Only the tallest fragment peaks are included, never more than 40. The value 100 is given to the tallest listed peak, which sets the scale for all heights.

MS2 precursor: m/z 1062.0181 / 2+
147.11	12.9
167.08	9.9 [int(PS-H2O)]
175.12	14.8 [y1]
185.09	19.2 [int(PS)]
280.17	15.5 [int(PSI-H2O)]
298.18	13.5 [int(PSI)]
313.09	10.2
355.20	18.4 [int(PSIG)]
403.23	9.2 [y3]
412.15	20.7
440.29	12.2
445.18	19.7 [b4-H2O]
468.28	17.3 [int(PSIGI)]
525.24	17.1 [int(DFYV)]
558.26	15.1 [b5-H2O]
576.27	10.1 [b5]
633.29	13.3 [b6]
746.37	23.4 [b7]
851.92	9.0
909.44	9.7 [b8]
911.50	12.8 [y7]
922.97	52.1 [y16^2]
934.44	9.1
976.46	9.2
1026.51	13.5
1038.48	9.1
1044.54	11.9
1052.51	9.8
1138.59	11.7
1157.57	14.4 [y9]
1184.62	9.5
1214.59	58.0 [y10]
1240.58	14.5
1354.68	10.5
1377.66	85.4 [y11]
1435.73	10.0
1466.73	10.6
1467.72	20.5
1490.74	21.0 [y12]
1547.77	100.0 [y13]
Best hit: YDPSIGIYGMDFYVVLDR
Assignment confidence: confident
Competing matches: none close
Error: +6.4 ppm | Cleavages seen: 9 of 17 | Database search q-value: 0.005 | Residues whose order the peaks leave open: Y1-D2, P3-I5, M10-D11, F12-V15, L16-D17

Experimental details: The analysed material came from Caenorhabditis elegans. Enzymatic digestion was performed using trypsin. Mass spectrometer Q Exactive, fragmentation HCD.